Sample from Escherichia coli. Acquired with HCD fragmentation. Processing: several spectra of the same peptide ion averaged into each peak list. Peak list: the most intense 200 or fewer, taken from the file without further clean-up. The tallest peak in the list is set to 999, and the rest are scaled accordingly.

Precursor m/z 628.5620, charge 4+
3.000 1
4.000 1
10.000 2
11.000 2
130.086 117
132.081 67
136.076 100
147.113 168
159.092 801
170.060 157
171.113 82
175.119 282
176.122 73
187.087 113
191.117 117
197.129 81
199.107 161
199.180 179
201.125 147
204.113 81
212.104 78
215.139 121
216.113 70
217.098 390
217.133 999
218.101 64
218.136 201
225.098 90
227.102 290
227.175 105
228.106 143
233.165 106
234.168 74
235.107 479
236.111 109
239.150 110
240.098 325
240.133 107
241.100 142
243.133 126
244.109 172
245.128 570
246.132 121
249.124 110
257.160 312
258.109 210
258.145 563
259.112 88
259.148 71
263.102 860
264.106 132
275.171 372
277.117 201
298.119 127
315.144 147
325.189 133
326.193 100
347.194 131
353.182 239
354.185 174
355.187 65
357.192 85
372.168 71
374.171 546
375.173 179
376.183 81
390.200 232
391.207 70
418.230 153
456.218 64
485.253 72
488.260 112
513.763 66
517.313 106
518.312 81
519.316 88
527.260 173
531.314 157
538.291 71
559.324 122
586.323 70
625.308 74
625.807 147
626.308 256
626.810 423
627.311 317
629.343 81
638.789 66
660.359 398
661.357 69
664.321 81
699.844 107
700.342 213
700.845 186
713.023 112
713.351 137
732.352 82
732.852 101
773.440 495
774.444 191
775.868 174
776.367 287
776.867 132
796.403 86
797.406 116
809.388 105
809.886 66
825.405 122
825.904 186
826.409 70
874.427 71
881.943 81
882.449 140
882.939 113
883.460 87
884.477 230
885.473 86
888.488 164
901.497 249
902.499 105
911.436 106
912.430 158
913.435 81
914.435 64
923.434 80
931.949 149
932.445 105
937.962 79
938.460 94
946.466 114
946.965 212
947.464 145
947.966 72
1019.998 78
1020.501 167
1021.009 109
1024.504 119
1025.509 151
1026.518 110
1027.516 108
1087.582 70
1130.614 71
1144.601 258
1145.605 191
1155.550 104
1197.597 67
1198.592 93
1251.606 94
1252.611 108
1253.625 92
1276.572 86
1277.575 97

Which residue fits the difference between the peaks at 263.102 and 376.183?
Here the gap is 113.081, a match for leucine or isoleucine (L/I) with its residue mass of 113.084.

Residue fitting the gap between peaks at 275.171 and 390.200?
The two peaks differ by 115.029; this matches aspartate (D), residue mass 115.027.

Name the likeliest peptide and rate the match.
FDIPFELVSHEGLTRNEHDQK (99%)

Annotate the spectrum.
263.102 b2 | 258.145 y2-NH3 | 374.171 int. PFE | 235.107 a2 | 275.171 y2 | 257.160 y2-H2O | 776.367 y13^2+ isotope | 390.200 y3 | 946.965 y16^2+ isotope | 825.904 y14^2+ isotope | 375.173 int. PFE isotope | 775.868 y13^2+ | 527.260 y4 | 147.113 y1 | 1020.501 y17^2+ isotope | 947.464 y16^2+ 2nd isotope | 882.449 y15^2+ isotope | 776.867 y13^2+ 2nd isotope | 264.106 b2 isotope | 825.405 y14^2+ | 130.086 y1-NH3 | 946.466 y16^2+ | 187.087 y3-NH3^2+ | 882.939 y15^2+ 2nd isotope | 236.111 a2 isotope | 1021.009 y17^2+ 2nd isotope | 732.852 y12^2+ isotope | 1198.592 y10 isotope | 732.352 y12^2+ | 881.943 y15^2+ | 376.183 b3 | 1019.998 y17^2+ | 947.966 y16^2+ 3rd isotope | 259.148 y2-NH3 isotope | 391.207 y3 isotope | 586.323 int. PFELV | 826.409 y14^2+ 2nd isotope | 1197.597 y10

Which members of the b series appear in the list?
b2 and b3.

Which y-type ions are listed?
y1, y2, y3, y4, y10, y12, y13, y14, y15, y16 and y17.